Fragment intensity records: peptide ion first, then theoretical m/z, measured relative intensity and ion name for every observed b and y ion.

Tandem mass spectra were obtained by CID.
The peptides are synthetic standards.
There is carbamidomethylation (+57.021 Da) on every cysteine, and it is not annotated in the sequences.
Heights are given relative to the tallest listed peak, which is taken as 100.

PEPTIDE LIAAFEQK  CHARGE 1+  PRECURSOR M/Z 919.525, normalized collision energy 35
275.1714 7 y2
298.2125 4 b3
369.2496 11 b4
404.2140 14 y3
516.3181 16 b5
551.2824 42 y4
622.3195 51 y5
645.3607 27 b6
693.3566 100 y6
773.4192 27 b7
806.4407 6 y7

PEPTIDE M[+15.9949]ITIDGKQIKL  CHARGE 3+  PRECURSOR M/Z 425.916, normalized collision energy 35
261.1267 7 b2
343.7316 100 y6(2+)
362.1744 4 b3
373.2809 2 y3
388.2046 5 b7(2+)
401.2451 5 y7(2+)
457.7871 9 y8(2+)
501.3395 4 y4
508.3109 45 y9(2+)
508.7759 38 b9(2+)
564.8530 54 y10(2+)
572.8234 2 b10(2+)
590.2854 14 b5

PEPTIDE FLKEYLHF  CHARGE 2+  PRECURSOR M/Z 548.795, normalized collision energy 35
166.0863 1 y1
261.1598 15 b2
303.1452 24 y2
389.2547 4 b3
416.2292 7 y3
418.7187 67 y6(2+)
466.2554 100 b7(2+)
475.2607 65 y7(2+)
518.2973 14 b4
579.2925 16 y4
681.3607 5 b5
708.3351 41 y5
794.4447 29 b6
836.4301 65 y6
931.5036 5 b7
949.5142 4 y7

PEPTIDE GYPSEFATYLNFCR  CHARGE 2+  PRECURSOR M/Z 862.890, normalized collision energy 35
335.1496 2 y2
482.2180 4 y3
534.2195 2 b5
596.2609 16 y4
681.2878 4 b6
709.3450 15 y5
752.8481 100 y12(2+)
853.3727 1 b8
872.4083 12 y6
973.4560 16 y7
1016.4360 5 b9
1044.4932 13 y8
1129.5200 6 b10
1191.5615 11 y9
1243.5630 2 b11
1320.6041 2 y10
1390.6313 2 b12
1407.6361 2 y11
1504.6890 2 y12

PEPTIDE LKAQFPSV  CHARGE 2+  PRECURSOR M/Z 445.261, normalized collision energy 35
205.1183 14 y2
242.1863 26 b2
302.1711 100 y3
313.2234 5 b3
343.2052 5 b6(2+)
386.7213 18 b7(2+)
388.7187 9 y7(2+)
449.2395 18 y4
577.2980 2 y5
588.3504 83 b5
648.3351 36 y6
685.4032 9 b6
772.4352 26 b7
776.4301 5 y7

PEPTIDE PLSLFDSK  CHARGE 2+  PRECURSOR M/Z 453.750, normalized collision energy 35
147.1128 1 y1
211.1441 19 b2
234.1448 50 y2
298.1761 5 b3
349.1718 3 y3
411.2602 3 b4
496.2402 8 y4
558.3286 3 b5
609.3243 7 y5
673.3555 60 b6
696.3563 100 y6
760.3876 2 b7
809.4404 12 y7

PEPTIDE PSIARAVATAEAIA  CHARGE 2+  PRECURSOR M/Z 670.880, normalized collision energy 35
274.1761 1 y3
298.1761 2 b3
369.2133 2 b4
434.2560 1 b9(2+)
469.7745 3 b10(2+)
525.3143 8 b5
534.2958 23 b11(2+)
569.8144 100 b12(2+)
575.3035 3 y6
578.8379 2 y12(2+)
596.3515 4 b6
626.3564 64 b13(2+)
646.3406 3 y7
695.4199 11 b7
766.4570 9 b8
867.5047 7 b9
938.5418 5 b10
1043.5844 3 y11
1067.5844 5 b11
1138.6215 16 b12

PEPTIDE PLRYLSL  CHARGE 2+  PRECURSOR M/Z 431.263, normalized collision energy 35
132.1019 14 y1
211.1441 8 b2
219.1339 59 y2
265.6579 3 b4(2+)
322.2000 27 b5(2+)
332.2180 3 y3
365.7159 80 b6(2+)
367.2452 16 b3
495.2813 4 y4
530.3085 8 b4
643.3926 100 b5
651.3824 47 y5
730.4246 61 b6
764.4665 18 y6